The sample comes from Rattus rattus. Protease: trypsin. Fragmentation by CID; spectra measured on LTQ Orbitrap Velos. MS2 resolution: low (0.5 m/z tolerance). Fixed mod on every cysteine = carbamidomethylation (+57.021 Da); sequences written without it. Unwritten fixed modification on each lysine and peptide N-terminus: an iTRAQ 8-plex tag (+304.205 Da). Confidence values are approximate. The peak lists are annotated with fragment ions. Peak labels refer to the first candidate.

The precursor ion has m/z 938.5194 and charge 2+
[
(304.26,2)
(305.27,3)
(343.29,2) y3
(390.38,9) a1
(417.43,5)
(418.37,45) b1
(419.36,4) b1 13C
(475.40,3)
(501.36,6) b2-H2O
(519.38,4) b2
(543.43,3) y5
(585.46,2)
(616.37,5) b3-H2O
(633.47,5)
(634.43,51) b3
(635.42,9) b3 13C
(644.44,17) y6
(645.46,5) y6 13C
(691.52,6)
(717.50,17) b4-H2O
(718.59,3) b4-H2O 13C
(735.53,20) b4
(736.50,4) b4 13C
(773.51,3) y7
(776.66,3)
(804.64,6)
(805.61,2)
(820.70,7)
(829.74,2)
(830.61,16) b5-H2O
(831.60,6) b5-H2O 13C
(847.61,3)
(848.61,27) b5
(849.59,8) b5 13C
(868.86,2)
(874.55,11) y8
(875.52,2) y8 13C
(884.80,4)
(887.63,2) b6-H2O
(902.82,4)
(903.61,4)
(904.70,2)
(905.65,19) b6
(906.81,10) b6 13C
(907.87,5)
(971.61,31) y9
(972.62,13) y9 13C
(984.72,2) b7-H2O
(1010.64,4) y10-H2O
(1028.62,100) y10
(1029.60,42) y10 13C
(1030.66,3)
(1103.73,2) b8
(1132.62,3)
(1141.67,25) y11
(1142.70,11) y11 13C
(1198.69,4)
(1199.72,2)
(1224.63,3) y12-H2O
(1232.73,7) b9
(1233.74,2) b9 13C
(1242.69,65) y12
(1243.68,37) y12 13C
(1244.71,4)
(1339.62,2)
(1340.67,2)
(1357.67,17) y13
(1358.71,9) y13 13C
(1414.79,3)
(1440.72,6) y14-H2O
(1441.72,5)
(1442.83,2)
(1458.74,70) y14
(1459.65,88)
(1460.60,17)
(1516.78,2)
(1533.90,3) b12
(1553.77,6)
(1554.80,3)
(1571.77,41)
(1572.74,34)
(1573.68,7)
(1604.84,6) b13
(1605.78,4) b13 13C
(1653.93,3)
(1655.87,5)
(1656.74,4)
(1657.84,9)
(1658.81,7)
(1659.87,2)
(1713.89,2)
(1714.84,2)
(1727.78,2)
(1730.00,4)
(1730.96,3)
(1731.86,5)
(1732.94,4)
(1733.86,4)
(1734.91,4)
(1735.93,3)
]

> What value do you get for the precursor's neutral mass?
The value is 1875.024 Da, the product of (m/z − 1.00728) and 2.

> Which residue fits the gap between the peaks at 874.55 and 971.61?
The spacing comes out at 97.06. That corresponds to proline (P), residue mass 97.05.

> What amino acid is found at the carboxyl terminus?
Residue: arginine (R).

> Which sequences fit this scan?
* ITDTIGPTETSIAPR | 0.99

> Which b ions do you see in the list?
b1, b2, b3, b4, b5, b6, b8, b9, b12 and b13.

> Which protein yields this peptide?
non-specific serine/threonine protein kinase (Bmp2k, A0A8I6GK59, Rattus norvegicus), residues 354 to 368.

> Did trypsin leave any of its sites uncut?
None were missed.